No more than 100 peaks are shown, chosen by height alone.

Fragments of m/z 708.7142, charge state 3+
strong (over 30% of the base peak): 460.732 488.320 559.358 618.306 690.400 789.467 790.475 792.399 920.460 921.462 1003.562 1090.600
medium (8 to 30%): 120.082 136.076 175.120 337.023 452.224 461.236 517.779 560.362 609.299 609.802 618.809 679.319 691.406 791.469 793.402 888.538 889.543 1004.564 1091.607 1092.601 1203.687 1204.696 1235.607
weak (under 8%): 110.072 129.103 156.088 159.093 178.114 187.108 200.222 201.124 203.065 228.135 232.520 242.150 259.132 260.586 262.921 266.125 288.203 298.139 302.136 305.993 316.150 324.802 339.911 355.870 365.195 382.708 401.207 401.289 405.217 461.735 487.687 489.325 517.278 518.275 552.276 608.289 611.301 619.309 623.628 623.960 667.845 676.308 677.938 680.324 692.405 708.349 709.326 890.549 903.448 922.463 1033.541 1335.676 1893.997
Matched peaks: [(110.07, "imm. H"), (175.12, "y1"), (201.12, "internal-IS"), (203.07, "internal-SD"), (228.14, "b2"), (242.15, "internal-LQ"), (266.13, "internal-QH"), (288.20, "y2"), (298.14, "internal-ISD-H2O"), (302.14, "internal-SDV"), (316.15, "internal-ISD"), (365.20, "b3"), (401.21, "internal-SDVV"), (401.29, "y3"), (452.22, "b8-NH3 2+"), (460.73, "b8 2+"), (461.24, "b8 2+ isotope"), (461.74, "b8 2+ 2nd isotope"), (488.32, "y4"), (489.33, "y4 isotope"), (517.28, "b9 2+"), (517.78, "b9 2+ isotope"), (552.28, "b10-NH3 2+"), (559.36, "y5"), (560.36, "y5 isotope"), (608.29, "b5"), (609.30, "b11-H2O 2+"), (609.80, "b11-H2O 2+ isotope"), (618.31, "b11 2+"), (618.81, "b11 2+ isotope"), (619.31, "b11 2+ 2nd isotope"), (667.85, "b12 2+"), (679.32, "b6"), (680.32, "b6 isotope"), (690.40, "y6"), (691.41, "y6 isotope"), (692.41, "y6 2nd isotope"), (789.47, "y7"), (790.48, "y7 isotope"), (792.40, "b7"), (793.40, "b7 isotope"), (888.54, "y8"), (889.54, "y8 isotope"), (890.55, "y8 2nd isotope"), (920.46, "b8"), (921.46, "b8 isotope"), (922.46, "b8 2nd isotope"), (1003.56, "y9"), (1004.56, "y9 isotope"), (1033.54, "b9"), (1090.60, "y10"), (1091.61, "y10 isotope"), (1092.60, "y10 2nd isotope"), (1203.69, "y11"), (1204.70, "y11 isotope"), (1235.61, "b11")]
ID: VQHQDALQISDVVMASLLR picked at isotope +1, fairly confident
PTMs: none
Formula: C91H155N27O29S
Cleavages seen: 16 of 18
Protein match: Importin subunit beta-1 (KPNB1, Q14974)
Measured neutral mass: 2123.121 Da (M+1 peak)
Residues the ladder does not order: V1-Q2, Q4-D5

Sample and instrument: Taxonomy: Homo sapiens. Enzyme used for proteolysis: trypsin. Spectra were acquired by HCD fragmentation.